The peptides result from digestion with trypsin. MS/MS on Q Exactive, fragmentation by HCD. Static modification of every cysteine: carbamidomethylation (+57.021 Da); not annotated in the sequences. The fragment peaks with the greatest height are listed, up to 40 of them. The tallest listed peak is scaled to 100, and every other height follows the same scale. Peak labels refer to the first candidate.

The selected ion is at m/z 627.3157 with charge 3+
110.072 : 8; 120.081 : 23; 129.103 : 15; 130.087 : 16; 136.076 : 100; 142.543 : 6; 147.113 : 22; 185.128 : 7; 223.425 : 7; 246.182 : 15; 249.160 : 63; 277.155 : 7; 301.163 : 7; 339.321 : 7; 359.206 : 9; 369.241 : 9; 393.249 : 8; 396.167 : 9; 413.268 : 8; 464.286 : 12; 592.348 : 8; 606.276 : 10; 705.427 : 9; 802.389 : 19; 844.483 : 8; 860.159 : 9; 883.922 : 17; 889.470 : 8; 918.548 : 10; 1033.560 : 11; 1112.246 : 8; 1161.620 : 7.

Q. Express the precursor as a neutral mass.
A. The value is 1878.925 Da, the product of (m/z − 1.00728) and 3.

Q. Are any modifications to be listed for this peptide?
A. None to report.

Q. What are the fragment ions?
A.
110.072 → imm(H)
120.081 → imm(F)
129.103 → y1-H2O
130.087 → y1-NH3
136.076 → imm(Y)
147.113 → y1
246.182 → y2
249.160 → a2
277.155 → b2
393.249 → y3
464.286 → y4
592.348 → y5
705.427 → y6
802.389 → y14 2+
883.922 → y15 2+
918.548 → y8
1033.560 → y9

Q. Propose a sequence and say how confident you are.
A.
#1 LYGDNHFDNVLQAFVK - very strong, 99%